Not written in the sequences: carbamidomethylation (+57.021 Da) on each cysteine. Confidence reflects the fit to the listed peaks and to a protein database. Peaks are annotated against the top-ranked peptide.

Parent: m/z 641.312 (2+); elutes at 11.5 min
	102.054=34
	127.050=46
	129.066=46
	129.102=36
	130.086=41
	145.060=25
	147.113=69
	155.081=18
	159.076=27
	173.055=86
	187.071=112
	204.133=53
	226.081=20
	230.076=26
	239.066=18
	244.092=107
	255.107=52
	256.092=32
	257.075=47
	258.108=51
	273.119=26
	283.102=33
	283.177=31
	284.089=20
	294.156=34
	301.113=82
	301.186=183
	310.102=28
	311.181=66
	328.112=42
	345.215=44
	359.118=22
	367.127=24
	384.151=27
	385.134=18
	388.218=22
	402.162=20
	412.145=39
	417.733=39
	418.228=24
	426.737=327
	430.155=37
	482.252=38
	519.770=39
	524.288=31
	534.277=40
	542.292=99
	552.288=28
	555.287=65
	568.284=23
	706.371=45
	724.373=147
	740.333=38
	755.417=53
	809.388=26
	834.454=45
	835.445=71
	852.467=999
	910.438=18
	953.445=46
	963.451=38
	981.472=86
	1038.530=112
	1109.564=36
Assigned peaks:
ion	m/z
imm. E	102.05
internal AG	129.07
y1-H2O	129.10
y1-NH3	130.09
a2	145.06
y1	147.11
internal PG	155.08
internal DA-CO	159.08
b2	173.06
internal DA	187.07
y2	204.13
b3-H2O	226.08
b3	244.09
internal AGE	258.11
a4	273.12
b4-H2O	283.10
y3-H2O	283.18
b4	301.11
y3	301.19
internal PGR	311.18
y4	388.22
a5	402.16
b5-H2O	412.15
y9-H2O++	417.73
y9-NH3++	418.23
y9++	426.74
b5	430.16
y10-H2O++	482.25
y11++	519.77
y6	542.29
internal PGRPGS	552.29
y12++	555.29
b8	740.33
y8	755.42
y9-H2O	834.45
y9-NH3	835.45
y9	852.47
y11	1038.53
y12	1109.56
Best match: GDAGEPGRPGSPGK
How sure: 99%
Chemical formula: C52H84N18O20
Theoretical neutral mass: 1280.6109 Da
Explained intensity: 77%
Bonds covered: 10 of 13
Residues the ladder does not order: G1-D2, G7-R8, P9-G10

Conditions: Conditions of this sample: run type: standard. Fragmentation mode: HCD. No biological sample was used; the peptides were synthesised.